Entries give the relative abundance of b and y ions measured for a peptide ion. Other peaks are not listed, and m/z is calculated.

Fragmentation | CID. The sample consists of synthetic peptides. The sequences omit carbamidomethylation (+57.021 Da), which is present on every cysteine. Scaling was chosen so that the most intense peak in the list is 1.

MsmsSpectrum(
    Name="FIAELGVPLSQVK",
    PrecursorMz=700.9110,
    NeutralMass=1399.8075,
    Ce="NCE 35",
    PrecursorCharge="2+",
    x=[246.181,261.160,332.197,336.208,374.240,414.253,461.239,461.272,535.316,570.835,574.324,574.356,627.377,631.345,671.409,730.413,770.477,827.466,827.499,940.550,940.583,1027.582,1069.625,1140.662,1155.641,1253.746,1254.709],
    rel=[0.01,0.06,0.04,0.01,0.02,0.01,0.17,0.17,0.02,0.06,0.21,0.21,0.02,0.07,1.00,0.40,0.16,0.79,0.79,0.28,0.28,0.03,0.09,0.17,0.04,0.02,0.07],
    annotation=["y2","b2","b3","y6^2+","y3","y8^2+","b4","y4","y10^2+","y11^2+","b5","y5","y12^2+","b6","y6","b7","y7","b8","y8","b9","y9","b10","y10","y11","b11","y12","b12"]
)

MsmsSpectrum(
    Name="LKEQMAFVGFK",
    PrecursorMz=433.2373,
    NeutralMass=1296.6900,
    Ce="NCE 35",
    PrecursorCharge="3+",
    x=[147.113,176.105,186.118,225.639,242.186,250.147,294.181,299.173,315.668,334.692,351.186,351.203,371.229,400.212,424.720,450.271,464.241,474.255,499.287,502.765,528.763,576.299,592.810,597.340,630.328,668.377,701.365,799.417,848.433,947.502,1004.523],
    rel=[0.02,0.01,0.01,0.07,0.05,0.01,0.03,0.26,0.15,0.11,0.91,0.91,0.05,0.08,0.16,0.47,0.01,0.09,0.07,0.01,0.06,0.01,0.19,1.00,0.10,0.33,0.14,0.02,0.08,0.01,0.01],
    annotation=["y1","y3^2+","b3^2+","y4^2+","b2","b4^2+","y2","y5^2+","b5^2+","y6^2+","b6^2+","y3","b3","y7^2+","b7^2+","y4","y8^2+","b8^2+","b4","b9^2+","y9^2+","b10^2+","y10^2+","y5","b5","y6","b6","y7","b7","b8","b9"]
)

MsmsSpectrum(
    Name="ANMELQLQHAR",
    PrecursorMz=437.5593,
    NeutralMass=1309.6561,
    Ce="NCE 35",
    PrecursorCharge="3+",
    x=[175.119,186.087,192.111,246.156,256.140,312.682,317.128,376.712,383.215,433.254,446.170,497.775,511.274,533.261,559.254,563.295,568.779,620.317,624.358,687.313,800.397,865.500],
    rel=[0.04,0.16,0.01,0.03,0.02,0.07,0.04,0.16,0.07,0.04,0.02,0.34,0.04,0.01,0.01,1.00,0.01,0.10,0.13,0.02,0.01,0.01],
    annotation=["y1","b2","y3^2+","y2","y4^2+","y5^2+","b3","y6^2+","y3","y7^2+","b4","y8^2+","y4","b9^2+","b5","y9^2+","b10^2+","y10^2+","y5","b6","b7","y7"]
)

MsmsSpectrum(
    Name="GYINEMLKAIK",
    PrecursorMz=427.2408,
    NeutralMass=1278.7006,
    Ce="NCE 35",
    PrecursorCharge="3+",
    x=[147.113,166.121,221.092,230.168,260.197,286.710,331.234,334.176,352.230,416.752,448.219,459.329,473.773,510.763,530.315,567.305,572.413,577.262,611.847,703.453,708.302,821.386,832.496,946.539,1020.518],
    rel=[0.01,0.01,0.08,0.01,0.01,0.01,0.01,0.02,0.01,0.01,0.01,0.01,0.21,0.01,1.00,0.01,0.01,0.01,0.01,0.01,0.01,0.01,0.01,0.01,0.01],
    annotation=["y1","y3^2+","b2","y4^2+","y2","y5^2+","y3","b3","y6^2+","y7^2+","b4","y4","y8^2+","b9^2+","y9^2+","b10^2+","y5","b5","y10^2+","y6","b6","b7","y7","y8","b9"]
)

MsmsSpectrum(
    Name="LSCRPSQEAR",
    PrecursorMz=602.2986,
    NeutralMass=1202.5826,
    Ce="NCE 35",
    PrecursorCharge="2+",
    x=[175.119,201.123,246.156,344.175,351.174,361.154,375.199,415.203,422.225,479.724,502.241,503.257,515.243,517.255,545.757,590.289,687.342,701.340,829.398,843.443,958.441,1029.478,1090.506],
    rel=[0.05,0.02,0.31,0.01,0.01,0.01,0.04,0.03,0.06,0.04,0.11,0.07,0.06,0.35,0.20,0.38,1.00,0.05,0.14,0.01,0.62,0.26,0.01],
    annotation=["y1","b2","y2","y6^2+","b6^2+","b3","y3","b7^2+","y7^2+","b8^2+","y8^2+","y4","b9^2+","b4","y9^2+","y5","y6","b6","b7","y7","b8","b9","y9"]
)

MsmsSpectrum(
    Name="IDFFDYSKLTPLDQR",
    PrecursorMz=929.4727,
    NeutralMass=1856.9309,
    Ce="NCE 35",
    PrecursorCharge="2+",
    x=[303.178,376.187,418.204,485.788,523.255,529.304,531.289,565.282,610.835,628.341,638.282,664.332,668.349,720.874,729.389,741.883,778.388,801.345,815.417,842.417,842.473,872.931,888.377,970.568,1016.472,1057.600,1129.556,1220.663,1230.604,1327.657,1335.690,1440.741,1482.759,1555.768,1629.827,1683.826],
    rel=[0.51,0.03,0.03,0.01,0.02,0.01,0.01,0.01,0.04,0.73,0.08,0.01,0.05,0.01,0.59,0.07,0.01,0.09,1.00,0.55,0.55,0.04,0.07,0.20,0.09,0.31,0.30,0.25,0.36,0.09,0.11,0.02,0.01,0.70,0.01,0.02],
    annotation=["y2","b3","y3","y8^2+","b4","y9^2+","y4","b9^2+","y10^2+","y5","b5","b11^2+","y11^2+","b12^2+","y6","y12^2+","b13^2+","b6","y13^2+","b14^2+","y7","y14^2+","b7","y8","b8","y9","b9","y10","b10","b11","y11","b12","y12","b13","y13","b14"]
)

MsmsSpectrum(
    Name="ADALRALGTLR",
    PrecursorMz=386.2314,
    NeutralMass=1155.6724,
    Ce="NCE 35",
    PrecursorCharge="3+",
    x=[175.119,187.071,195.129,223.640,258.108,264.150,280.182,288.203,299.669,315.700,356.211,371.193,384.722,389.251,393.751,435.246,446.272,450.293,485.811,491.788,527.294,543.325,559.356,598.331,630.393,711.415,768.436,786.494,869.484],
    rel=[0.01,0.20,0.01,0.02,0.05,0.01,0.01,0.02,0.02,0.01,0.24,0.03,0.01,0.01,0.19,0.01,0.38,0.19,1.00,0.01,0.03,0.25,0.01,0.04,0.01,0.01,0.01,0.01,0.01],
    annotation=["y1","b2","y3^2+","y4^2+","b3","b5^2+","y5^2+","y2","b6^2+","y6^2+","b7^2+","b4","b8^2+","y3","y7^2+","b9^2+","y4","y8^2+","y9^2+","b10^2+","b5","y10^2+","y5","b6","y6","b7","b8","y7","b9"]
)

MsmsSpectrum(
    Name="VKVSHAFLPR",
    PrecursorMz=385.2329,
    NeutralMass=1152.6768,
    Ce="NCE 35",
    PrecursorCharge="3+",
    x=[164.123,175.119,193.132,228.171,266.666,272.172,276.169,302.184,311.687,327.239,370.714,385.221,385.256,414.230,414.271,441.763,463.764,490.290,527.811,532.324,551.330,603.361,622.367,740.420,769.436,827.452,882.520,926.521],
    rel=[0.01,0.06,0.01,0.08,0.01,0.09,0.08,0.05,0.07,0.03,0.17,0.01,0.01,0.15,0.15,0.04,1.00,0.01,0.27,0.26,0.11,0.14,0.01,0.01,0.01,0.01,0.01,0.01],
    annotation=["b3^2+","y1","y3^2+","b2","y4^2+","y2","b5^2+","y5^2+","b6^2+","b3","y6^2+","b7^2+","y3","y7^2+","b4","b8^2+","y8^2+","b9^2+","y9^2+","y4","b5","y5","b6","y6","b7","y7","b8","y8"]
)

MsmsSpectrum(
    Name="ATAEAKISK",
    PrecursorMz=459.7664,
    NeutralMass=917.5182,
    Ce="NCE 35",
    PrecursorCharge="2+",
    x=[147.113,173.092,234.145,238.166,244.129,273.684,338.205,343.198,347.229,373.724,424.248,444.209,475.324,546.361,572.304,675.404,685.388,746.441,772.420,847.488],
    rel=[0.13,0.23,0.14,0.01,0.06,0.03,0.03,0.04,0.16,1.00,0.52,0.35,0.12,0.48,0.06,0.47,0.15,0.99,0.23,0.02],
    annotation=["y1","b2","y2","y4^2+","b3","y5^2+","y6^2+","b7^2+","y3","y7^2+","y8^2+","b5","y4","y5","b6","y6","b7","y7","b8","y8"]
)

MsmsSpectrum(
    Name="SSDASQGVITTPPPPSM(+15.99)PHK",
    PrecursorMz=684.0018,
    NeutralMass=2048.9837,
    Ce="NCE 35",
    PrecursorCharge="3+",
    x=[284.172,290.098,308.150,361.135,381.224,405.202,448.167,453.729,502.255,528.260,552.779,576.226,603.303,615.292,633.247,659.845,709.379,712.345,732.316,737.890,801.919,809.397,845.400,845.435,880.954,906.450,938.467,946.448,952.446,981.983,1003.503,1047.495,1104.551,1144.548,1205.598,1241.601,1318.682,1338.654,1522.738],
    rel=[0.01,0.03,0.01,0.04,0.02,0.09,0.03,0.07,1.00,0.01,0.13,0.05,0.08,0.02,0.01,0.35,0.03,0.04,0.12,0.20,0.12,0.11,0.39,0.39,0.19,0.13,0.47,0.04,0.01,0.01,0.32,0.17,0.01,0.01,0.01,0.01,0.01,0.01,0.01],
    annotation=["y2","b3","y5^2+","b4","y3","y7^2+","b5","y8^2+","y9^2+","y4","y10^2+","b6","y11^2+","y5","b7","y12^2+","y13^2+","y6","b8","y14^2+","y15^2+","y7","b9","y16^2+","y17^2+","y8","y18^2+","b10","b19^2+","y19^2+","y9","b11","y10","b12","y11","b13","y12","b14","b16"]
)

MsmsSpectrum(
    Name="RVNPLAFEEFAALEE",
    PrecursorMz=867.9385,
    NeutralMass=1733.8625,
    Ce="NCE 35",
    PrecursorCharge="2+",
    x=[256.177,277.103,370.220,390.187,461.224,464.256,467.272,532.261,580.357,602.311,637.830,651.394,673.349,679.330,729.891,794.412,798.462,808.372,927.505,937.415,1056.547,1084.483,1155.520,1203.616,1268.604,1274.653,1345.690,1365.657,1458.774,1479.700,1587.817],
    rel=[0.01,0.02,0.04,0.08,0.06,0.01,0.05,0.07,0.09,0.05,0.20,0.32,0.66,0.13,0.52,1.00,0.24,0.10,0.09,0.15,0.12,0.15,0.04,0.14,0.01,0.24,0.35,0.04,0.30,0.01,0.01],
    annotation=["b2","y2","b3","y3","y4","b8^2+","b4","y5","b5","b10^2+","b11^2+","b6","b12^2+","y6","b13^2+","b14^2+","b7","y7","b8","y8","b9","y9","y10","b10","y11","b11","b12","y12","b13","y13","b14"]
)

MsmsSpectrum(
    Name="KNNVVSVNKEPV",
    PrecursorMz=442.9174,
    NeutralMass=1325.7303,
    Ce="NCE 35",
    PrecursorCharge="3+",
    x=[215.139,228.632,243.145,278.166,293.663,321.682,343.198,344.182,357.188,371.216,386.714,428.238,436.248,456.257,472.277,485.782,492.285,542.803,555.325,556.807,586.320,605.333,642.357,685.388,741.425,772.420,855.468,871.488,983.563,1084.600],
    rel=[0.28,0.03,0.01,0.40,0.05,0.14,0.17,0.03,0.06,0.08,0.46,0.14,0.04,0.45,0.07,0.01,0.02,0.01,0.31,1.00,0.60,0.30,0.13,0.08,0.04,0.48,0.01,0.01,0.01,0.01],
    annotation=["y2","b4^2+","b2","b5^2+","y5^2+","b6^2+","y6^2+","y3","b3","b7^2+","y7^2+","b8^2+","y8^2+","b4","y4","y9^2+","b9^2+","y10^2+","b5","b10^2+","y5","b11^2+","b6","y6","b7","y7","b8","y8","b9","y10"]
)

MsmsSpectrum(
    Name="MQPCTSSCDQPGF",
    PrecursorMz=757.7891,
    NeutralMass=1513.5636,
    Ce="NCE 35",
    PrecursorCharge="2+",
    x=[223.108,260.106,320.160,357.159,448.219,517.190,563.246,618.237,705.269,723.277,792.302,810.309,897.341,952.332,998.388,1067.359,1158.419,1195.418,1255.472,1292.470,1349.492,1383.530],
    rel=[0.04,0.02,0.58,0.01,0.05,0.09,0.07,0.15,0.30,0.19,0.12,0.22,0.15,0.08,0.11,0.06,0.01,1.00,0.04,0.01,0.01,0.01],
    annotation=["y2","b2","y3","b3","y4","b4","y5","b5","b6","y6","b7","y7","y8","b8","y9","b9","y10","b10","y11","b11","b12","y12"]
)

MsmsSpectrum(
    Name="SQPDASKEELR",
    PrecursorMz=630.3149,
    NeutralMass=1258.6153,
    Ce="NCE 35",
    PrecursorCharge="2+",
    x=[216.098,288.203,313.151,381.211,417.246,428.178,474.243,499.215,522.770,543.259,546.288,586.247,586.799,674.383,714.342,761.415,832.452,843.384,947.479,972.427,1044.532,1085.511],
    rel=[0.05,0.08,0.01,0.01,0.04,0.01,0.01,0.02,1.00,0.01,0.03,0.02,0.01,0.02,0.01,0.04,0.04,0.01,0.01,0.07,0.34,0.01],
    annotation=["b2","y2","b3","y6^2+","y3","b4","y8^2+","b5","y9^2+","b10^2+","y4","b6","y10^2+","y5","b7","y6","y7","b8","y8","b9","y9","b10"]
)